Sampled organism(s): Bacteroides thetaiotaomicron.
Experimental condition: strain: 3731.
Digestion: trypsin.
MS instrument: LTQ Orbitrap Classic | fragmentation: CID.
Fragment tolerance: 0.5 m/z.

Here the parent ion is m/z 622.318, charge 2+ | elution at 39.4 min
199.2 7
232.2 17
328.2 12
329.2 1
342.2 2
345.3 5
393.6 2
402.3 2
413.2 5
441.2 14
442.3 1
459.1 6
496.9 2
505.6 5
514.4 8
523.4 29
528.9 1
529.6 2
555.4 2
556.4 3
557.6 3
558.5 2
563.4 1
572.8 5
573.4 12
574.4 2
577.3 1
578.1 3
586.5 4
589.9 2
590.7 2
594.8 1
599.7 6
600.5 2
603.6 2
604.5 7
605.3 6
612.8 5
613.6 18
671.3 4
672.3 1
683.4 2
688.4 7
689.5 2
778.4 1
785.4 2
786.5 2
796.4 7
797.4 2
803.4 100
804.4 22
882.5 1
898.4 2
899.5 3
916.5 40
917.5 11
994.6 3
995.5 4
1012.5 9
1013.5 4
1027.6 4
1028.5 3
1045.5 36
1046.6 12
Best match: VVELN(deam)DNNIGR (high, 85%); else VVELNDN(deam)NIGR (very low, 10%)
Share of listed intensity explained: 77%; Cleavages seen: 7 of 10; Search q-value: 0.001; Taxon: Bacteroides thetaiotaomicron; Measured neutral mass: 1242.621 Da
Fragment annotation for the leading candidate:
mz,ion
199.2,b2
232.2,y2
328.2,b3
345.3,y3
402.3,y7 2+
413.2,a4
441.2,b4
523.4,y9 2+
573.4,y5
574.4,y5 M+1
613.6,parent-H2O 2+
688.4,y6
689.5,y6 M+1
786.5,y7-NH3
803.4,y7
804.4,y7 M+1
916.5,y8
917.5,y8 M+1
994.6,b9-H2O
995.5,b9-NH3
1012.5,b9
1013.5,b9 M+1
1027.6,y9-H2O
1045.5,y9
1046.6,y9 M+1